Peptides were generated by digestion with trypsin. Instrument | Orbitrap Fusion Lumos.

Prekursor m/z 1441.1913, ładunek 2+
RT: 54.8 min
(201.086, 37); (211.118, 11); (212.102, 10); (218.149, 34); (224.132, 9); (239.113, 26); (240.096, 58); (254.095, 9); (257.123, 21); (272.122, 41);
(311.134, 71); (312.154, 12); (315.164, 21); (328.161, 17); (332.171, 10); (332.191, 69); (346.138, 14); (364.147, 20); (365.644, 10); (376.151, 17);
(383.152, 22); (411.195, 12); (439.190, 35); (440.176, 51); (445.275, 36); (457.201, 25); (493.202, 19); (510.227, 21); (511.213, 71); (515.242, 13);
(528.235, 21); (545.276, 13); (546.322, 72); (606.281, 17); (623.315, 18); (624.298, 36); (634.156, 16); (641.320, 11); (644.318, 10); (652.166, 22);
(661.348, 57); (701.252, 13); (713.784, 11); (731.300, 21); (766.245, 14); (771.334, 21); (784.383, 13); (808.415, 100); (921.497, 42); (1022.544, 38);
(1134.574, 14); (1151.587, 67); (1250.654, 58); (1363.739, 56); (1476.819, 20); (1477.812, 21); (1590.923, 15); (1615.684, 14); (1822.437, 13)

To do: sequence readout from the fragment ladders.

The precursor at m/z 1441.1913, charge 2+, has a neutral mass of 2880.368 Da.

The y series is read from the C-terminus and starts from water plus a proton (19.018):
y2 218.149: +199.131 = a gap, perhaps A + K
y3 332.191: +114.042 = N
y4 445.275: +113.084 = L/I
y5 546.322: +101.047 = T
y6 661.348: +115.026 = D
y7 808.415: +147.067 = F
y8 921.497: +113.082 = L/I
y9 1022.544: +101.047 = T
y10 1151.587: +129.043 = E
y11 1250.654: +99.067 = V
y12 1363.739: +113.085 = L/I
y13 1476.819: +113.080 = L/I
Delta (MH+ - last y): 1404.56 = a gap of unknown composition

In the b series, reading runs from the N-terminus and begins at a proton (1.007):
b2 257.123: +256.116 = possibly Q + Q
b3 328.161: +71.038 = A
b4 457.201: +129.040 = E
b5 528.235: +71.034 = A
b6 641.320: +113.085 = L/I

Across the two ladders, b 641.320 to the complement of y 1476.819: 764.24 = a gap of unknown composition

That gives [gap 256.116]AEAL[gap 764.24]LLVETLFDTLN[gap 199.131]; these steps do not settle the rest. Each L may be isoleucine.

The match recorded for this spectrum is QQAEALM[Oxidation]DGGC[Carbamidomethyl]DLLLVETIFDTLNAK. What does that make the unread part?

Gap 256.116 -> QQ (256.117)
Gap 764.24 -> M[Oxidation]DGGC[Carbamidomethyl]DL (764.247)
Gap 199.131 -> AK (199.132)
Whole peptide: calculated 2880.389 Da, measured 2880.368.

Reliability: very strong, 99%
Matched peaks: 218.149 -> y2 +AK, 332.191 -> y3 +N, 445.275 -> y4 +L, 546.322 -> y5 +T, 661.348 -> y6 +D, 808.415 -> y7 +F, 921.497 -> y8 +I, 1022.544 -> y9 +T, 1151.587 -> y10 +E, 1250.654 -> y11 +V, 1363.739 -> y12 +L, 1476.819 -> y13 +L, 257.123 -> b2 +QQ, 328.161 -> b3 +A, 457.201 -> b4 +E, 528.235 -> b5 +A, 641.320 -> b6 +L, 315.164 -> y3-NH3, 644.318 -> y6-NH3, 239.113 -> b2-H2O, 240.096 -> b2-NH3, 311.134 -> b3-NH3, 439.190 -> b4-H2O, 440.176 -> b4-NH3, 510.227 -> b5-H2O, 511.213 -> b5-NH3, 623.315 -> b6-H2O, 624.298 -> b6-NH3, 771.334 -> b7-NH3, 201.086 -> internal AE, 272.122 -> internal AEA, 346.138 -> internal FDT-H2O, 364.147 -> internal FDT, 376.151 -> internal LM[Oxidation]D, 1477.812 -> y13 iso1